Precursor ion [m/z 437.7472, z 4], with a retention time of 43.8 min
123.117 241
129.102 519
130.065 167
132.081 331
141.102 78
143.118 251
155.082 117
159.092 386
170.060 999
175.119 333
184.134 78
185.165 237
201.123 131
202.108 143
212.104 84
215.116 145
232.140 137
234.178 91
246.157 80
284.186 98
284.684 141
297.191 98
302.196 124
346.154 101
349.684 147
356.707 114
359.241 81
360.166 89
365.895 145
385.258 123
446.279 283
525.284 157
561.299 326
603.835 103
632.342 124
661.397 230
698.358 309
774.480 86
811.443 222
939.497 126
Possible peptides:
#1 WGIKGPGLQLHDSLAR	99%
Formula: C79H126N24O21 | Matched intensity: 36% | Stretches of unproven order: W1-K4, P6-L8
Ions assigned: [(159.092, "imm W"), (175.119, "y(1)"), (212.104, "internal GPG"), (246.157, "y(2)"), (349.684, "y(6) 2+"), (359.241, "y(3)"), (446.279, "y(4)"), (525.284, "b(15) 3+"), (561.299, "y(5)"), (603.835, "y(11) 2+"), (632.342, "y(12) 2+"), (698.358, "y(6)"), (811.443, "y(7)"), (939.497, "y(8)")]

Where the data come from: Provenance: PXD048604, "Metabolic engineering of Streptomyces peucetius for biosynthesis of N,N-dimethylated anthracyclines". Organism: Streptomyces peucetius subsp. caesius. For digestion, trypsin was used. How were the spectra acquired? On Q Exactive HF, using HCD.